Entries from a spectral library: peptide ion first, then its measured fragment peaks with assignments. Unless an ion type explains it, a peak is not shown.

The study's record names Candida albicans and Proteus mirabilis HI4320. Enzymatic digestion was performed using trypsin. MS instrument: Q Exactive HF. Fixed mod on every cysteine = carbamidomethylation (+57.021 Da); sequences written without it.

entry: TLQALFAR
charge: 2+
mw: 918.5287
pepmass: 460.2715
productMz=187.144, int=100, assignment=a2+
productMz=120.081, int=45, assignment=immonium F
productMz=705.405, int=38, assignment=y6+
productMz=175.119, int=27, assignment=y1+
productMz=577.347, int=27, assignment=y5+
productMz=506.312, int=15, assignment=y4+
productMz=376.198, int=11, assignment=y3-NH3+
productMz=157.133, int=9, assignment=int. AL-CO
productMz=393.221, int=9, assignment=y3+
productMz=688.377, int=8, assignment=y6-NH3+
productMz=229.129, int=8, assignment=y2-NH3+
productMz=158.092, int=8, assignment=y1-NH3+
productMz=246.155, int=8, assignment=y2+
productMz=200.103, int=6, assignment=int. QA
productMz=313.188, int=6, assignment=int. LQA
productMz=219.111, int=6, assignment=int. FA
productMz=215.139, int=5, assignment=b2+
productMz=185.128, int=5, assignment=int. AL
$$$$
Confidence: almost certain, 99%